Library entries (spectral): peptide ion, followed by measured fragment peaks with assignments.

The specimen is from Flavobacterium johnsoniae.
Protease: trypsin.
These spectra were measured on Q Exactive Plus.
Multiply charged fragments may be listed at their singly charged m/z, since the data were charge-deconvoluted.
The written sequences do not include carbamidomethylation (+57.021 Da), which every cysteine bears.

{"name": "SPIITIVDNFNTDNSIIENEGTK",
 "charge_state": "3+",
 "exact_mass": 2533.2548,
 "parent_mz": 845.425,
 "MZ": [183.149, 197.128, 211.144, 216.099, 227.141, 228.134, 262.152, 298.176, 305.182, 324.229, 377.175, 384.199, 411.259, 460.779, 494.297, 548.266, 607.384, 626.396, 659.304, 677.308, 727.361, 779.353, 790.395, 839.486, 842.369, 878.440, 903.474, 990.505, 991.506, 1032.540, 1084.489, 1104.553, 1185.590, 1202.623, 1219.568, 1691.507, 1893.891],
 "int": [24, 7, 25, 11, 7, 11, 9, 13, 11, 9, 10, 8, 15, 8, 19, 24, 21, 8, 9, 28, 9, 10, 100, 10, 12, 24, 19, 10, 11, 14, 14, 15, 9, 10, 11, 9, 9],
 "ion": ["PI-CO internal", "", "PI internal", "NT internal", "", "", "", "b3", "y3", "PII internal", "", "", "b4", "", "b5-H2O", "y5", "b6-H2O", "", "y6-H2O", "y6", "", "", "y7", "b8", "", "", "y8", "y9", "y9 iso1", "", "", "y10", "", "", "y11", "", ""]}
Posterior probability: 99%